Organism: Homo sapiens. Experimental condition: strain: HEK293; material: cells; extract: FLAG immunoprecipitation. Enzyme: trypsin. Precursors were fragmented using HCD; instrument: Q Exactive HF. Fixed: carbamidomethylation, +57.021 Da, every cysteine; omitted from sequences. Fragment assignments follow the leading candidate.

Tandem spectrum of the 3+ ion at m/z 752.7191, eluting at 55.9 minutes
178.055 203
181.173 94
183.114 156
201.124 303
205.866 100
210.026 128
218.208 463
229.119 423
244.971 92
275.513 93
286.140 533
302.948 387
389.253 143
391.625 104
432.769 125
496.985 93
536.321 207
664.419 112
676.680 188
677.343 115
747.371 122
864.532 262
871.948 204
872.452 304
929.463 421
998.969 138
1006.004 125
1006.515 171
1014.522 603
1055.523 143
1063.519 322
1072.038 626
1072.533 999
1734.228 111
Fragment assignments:
201.12	a2
229.12	b2
286.14	b3
389.25	y3
432.77	y7++
536.32	y4
664.42	y5
676.68	y17+++
864.53	y7
871.95	y14++
872.45	y14++ M+1
929.46	y15++
1006.00	y17-NH3++
1006.52	y17-NH3++ M+1
1014.52	y17++
1055.52	b18++
1063.52	y18-NH3++
1072.04	y18++
1072.53	y18++ M+1
Rank 1: IDGLDFCRDSNVSLKFNKK 0.99
Error: -0.6 ppm
Share of listed intensity explained: 72%
Bonds covered: 10 of 18
Protein match: Histone acetyltransferase KAT6A (KAT6A, Q92794)
Location: 387-405
Stretches of unproven order: F6-V12, S13-L14, N17-K18